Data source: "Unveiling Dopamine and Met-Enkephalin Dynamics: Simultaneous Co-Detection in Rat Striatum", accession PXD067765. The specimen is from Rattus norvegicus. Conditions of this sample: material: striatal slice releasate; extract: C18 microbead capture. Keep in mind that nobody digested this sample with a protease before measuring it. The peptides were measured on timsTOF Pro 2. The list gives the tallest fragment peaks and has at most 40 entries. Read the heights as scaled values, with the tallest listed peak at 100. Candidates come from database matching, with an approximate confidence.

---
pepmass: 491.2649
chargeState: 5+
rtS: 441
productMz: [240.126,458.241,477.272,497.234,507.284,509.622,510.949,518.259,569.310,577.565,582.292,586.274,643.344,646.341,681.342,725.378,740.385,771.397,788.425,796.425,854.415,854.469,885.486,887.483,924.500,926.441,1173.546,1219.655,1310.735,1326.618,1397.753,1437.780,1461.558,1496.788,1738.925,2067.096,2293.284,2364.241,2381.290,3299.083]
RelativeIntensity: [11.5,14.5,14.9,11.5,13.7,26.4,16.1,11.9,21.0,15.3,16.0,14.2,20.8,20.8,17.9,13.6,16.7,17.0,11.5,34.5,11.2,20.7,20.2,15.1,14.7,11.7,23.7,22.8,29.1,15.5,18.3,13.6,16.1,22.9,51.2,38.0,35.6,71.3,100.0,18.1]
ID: AGEKAEKPDKKEQKPAAKKAGGDA - high
PTMs: none
Elemental formula: C104H178N32O36
Theoretical neutral mass: 2451.3082 Da
Error: -8.2 ppm
Cleavages seen: 10 of 23
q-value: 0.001
Order not shown by the fragments: G2-K4, A5-E6, P8-D9, K10-Q13, K19-A24
Annotated peaks:
y23 2381.290
y23-17 2364.241
y17 1738.925
y20 2067.096
y15^3+ 509.622
y7 646.341
y10 885.486
y9-17 771.397
b6 586.274
y11^2+ 507.284
y6 518.259
b9 926.441
y9 788.425